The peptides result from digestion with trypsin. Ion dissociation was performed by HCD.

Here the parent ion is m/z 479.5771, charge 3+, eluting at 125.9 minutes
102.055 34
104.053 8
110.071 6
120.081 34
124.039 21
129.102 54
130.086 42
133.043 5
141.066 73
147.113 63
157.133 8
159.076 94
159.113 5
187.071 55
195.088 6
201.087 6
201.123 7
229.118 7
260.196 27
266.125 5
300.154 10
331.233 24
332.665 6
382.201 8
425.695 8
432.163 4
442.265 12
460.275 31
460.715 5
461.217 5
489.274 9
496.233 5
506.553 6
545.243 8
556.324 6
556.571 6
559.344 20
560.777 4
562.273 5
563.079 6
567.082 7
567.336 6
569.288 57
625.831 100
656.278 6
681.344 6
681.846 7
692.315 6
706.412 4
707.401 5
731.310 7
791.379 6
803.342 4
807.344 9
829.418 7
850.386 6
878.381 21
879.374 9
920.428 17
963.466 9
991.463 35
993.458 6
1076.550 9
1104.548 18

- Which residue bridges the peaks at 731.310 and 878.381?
  Peak-to-peak difference 147.071; matches phenylalanine (F), residue mass 147.068.

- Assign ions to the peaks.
  y1 147.113, y2 260.196, y3 331.233, y4 460.275, y5 559.344, y6 706.412, y8(2+) 489.274, y9(2+) 569.288, y10(2+) 625.831, b2 187.071, b3 300.154, b6 731.310, b7 878.381, y1-H2O 129.102, y1-NH3 130.086, y4-H2O 442.265, y9-NH3(2+) 560.777, y11-H2O(2+) 681.344, a2 159.076, a7 850.386, EA internal 201.087, VE-CO internal 201.123, VE internal 229.118, C[+57.0215]RD internal 432.163, imm E 102.055, imm F 120.081, imm C(cam) 133.043, y11-H2O(2+) isotope 681.846

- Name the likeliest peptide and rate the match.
  GELC[+57.0215]RDFVEALK [high]

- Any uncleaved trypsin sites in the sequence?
  Yes, 1: after R5.

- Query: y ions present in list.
  y1, y2, y3, y4, y5, y6, y8, y9 and y10.

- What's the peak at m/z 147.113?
  Peak at m/z 147.113, assigned y1: the last residue (K), charge 1+.